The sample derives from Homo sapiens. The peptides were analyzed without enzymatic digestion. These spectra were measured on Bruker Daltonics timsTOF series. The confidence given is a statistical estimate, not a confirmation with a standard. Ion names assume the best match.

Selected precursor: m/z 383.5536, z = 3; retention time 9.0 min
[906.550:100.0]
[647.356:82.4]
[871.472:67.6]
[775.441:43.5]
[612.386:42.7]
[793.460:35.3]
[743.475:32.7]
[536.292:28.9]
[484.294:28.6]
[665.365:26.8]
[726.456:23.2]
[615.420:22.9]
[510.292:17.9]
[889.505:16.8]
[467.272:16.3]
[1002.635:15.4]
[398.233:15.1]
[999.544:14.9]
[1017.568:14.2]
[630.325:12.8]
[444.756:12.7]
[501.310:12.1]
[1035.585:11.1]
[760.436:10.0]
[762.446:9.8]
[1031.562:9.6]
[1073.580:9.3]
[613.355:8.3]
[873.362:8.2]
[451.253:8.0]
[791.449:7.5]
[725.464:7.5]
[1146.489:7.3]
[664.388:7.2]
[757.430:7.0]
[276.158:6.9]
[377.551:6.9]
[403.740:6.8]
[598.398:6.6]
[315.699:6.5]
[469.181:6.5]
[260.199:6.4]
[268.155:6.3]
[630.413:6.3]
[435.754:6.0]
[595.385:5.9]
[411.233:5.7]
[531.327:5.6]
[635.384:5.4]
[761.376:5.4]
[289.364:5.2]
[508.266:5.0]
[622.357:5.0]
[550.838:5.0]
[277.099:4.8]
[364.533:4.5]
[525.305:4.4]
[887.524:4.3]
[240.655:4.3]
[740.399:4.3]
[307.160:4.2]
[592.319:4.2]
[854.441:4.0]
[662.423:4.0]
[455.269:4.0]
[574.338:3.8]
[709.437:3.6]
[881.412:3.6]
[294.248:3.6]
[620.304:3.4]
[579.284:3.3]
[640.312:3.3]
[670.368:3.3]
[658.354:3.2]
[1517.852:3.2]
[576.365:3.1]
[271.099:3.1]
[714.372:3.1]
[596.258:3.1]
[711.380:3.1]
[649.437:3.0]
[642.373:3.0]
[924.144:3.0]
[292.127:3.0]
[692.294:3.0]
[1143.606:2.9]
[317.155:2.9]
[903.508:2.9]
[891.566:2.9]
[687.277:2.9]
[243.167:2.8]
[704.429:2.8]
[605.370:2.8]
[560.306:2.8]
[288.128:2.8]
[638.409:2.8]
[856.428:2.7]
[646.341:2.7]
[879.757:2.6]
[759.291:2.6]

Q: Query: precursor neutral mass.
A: Take the m/z, subtract 1.00728, multiply what remains by 3, and you get 1147.639 Da.

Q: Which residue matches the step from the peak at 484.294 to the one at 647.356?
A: The residue mass of tyrosine (Y) is 163.063, which matches the gap of 163.062.

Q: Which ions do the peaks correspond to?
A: 906.550 = y7, 647.356 = b5, 871.472 = b7-NH3, 775.441 = b6, 793.460 = y6, 484.294 = b4, 665.365 = y5, 510.292 = y8^2, 889.505 = y7-NH3, 467.272 = b4-NH3, 999.544 = b8-H2O, 1017.568 = b8, 630.325 = b5-NH3, 444.756 = b7^2, 501.310 = y8-H2O^2, 757.430 = b6-H2O, 377.551 = parent-H2O^3, 435.754 = b7-H2O^2, 292.127 = int. YQ

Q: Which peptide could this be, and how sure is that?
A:
- ELLKYQLEL (0.99)

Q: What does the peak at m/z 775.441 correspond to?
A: The annotation at m/z 775.441 is b6, which stands for the first 6 residues (ELLKYQ), charge 1+.

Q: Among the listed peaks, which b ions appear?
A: b4, b5, b6, b7 and b8.